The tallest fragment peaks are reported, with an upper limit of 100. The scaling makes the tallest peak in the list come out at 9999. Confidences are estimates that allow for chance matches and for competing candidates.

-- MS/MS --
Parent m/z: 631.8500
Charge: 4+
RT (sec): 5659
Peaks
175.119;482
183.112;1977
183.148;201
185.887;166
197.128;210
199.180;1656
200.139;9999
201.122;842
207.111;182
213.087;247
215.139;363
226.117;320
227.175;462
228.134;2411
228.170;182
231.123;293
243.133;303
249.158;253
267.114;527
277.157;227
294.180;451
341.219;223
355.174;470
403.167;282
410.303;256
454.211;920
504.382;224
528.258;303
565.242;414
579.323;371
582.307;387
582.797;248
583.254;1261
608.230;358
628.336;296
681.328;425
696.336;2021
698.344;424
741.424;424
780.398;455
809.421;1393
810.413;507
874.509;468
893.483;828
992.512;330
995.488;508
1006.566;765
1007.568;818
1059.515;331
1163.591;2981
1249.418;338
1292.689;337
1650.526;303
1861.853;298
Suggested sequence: NIILSNKHDVVKPAWLLEC[Carbamidomethyl]FK - 99%
Mods: carbamidomethylation on C19
Chemical formula: C117H186N30O30S
Calculated monoisotopic mass: 2523.3672 Da
Intensity explained: 72%
Backbone bonds with an ion: 10 of 20
Precursor neutral mass: 2523.371 Da
Stretches of unproven order: N1-I2, L4-S5, N6-K12, P13-A14, F20-K21
Assigned peaks: 183.112 int LS-H2O | 199.180 int II-CO | 200.139 a2 | 201.122 int LS | 215.139 int LE-CO | 227.175 int II | 228.134 b2 | 228.170 int VK | 243.133 int LE | 277.157 y2-NH3 | 294.180 y2 | 341.219 b3 | 355.174 int PAW | 403.167 int LEC[Carbamidomethyl] | 454.211 y3 | 565.242 y4-H2O | 582.307 y9^2+ | 583.254 y4 | 696.336 y5 | 809.421 y6 | 992.512 y16^2+ | 995.488 y7 | 1163.591 y9

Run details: Sample: Homo sapiens. Conditions of this sample: material: cultured cells; fraction: HILIC fraction 11. Digestion was done with trypsin. Fragmentation method: HCD.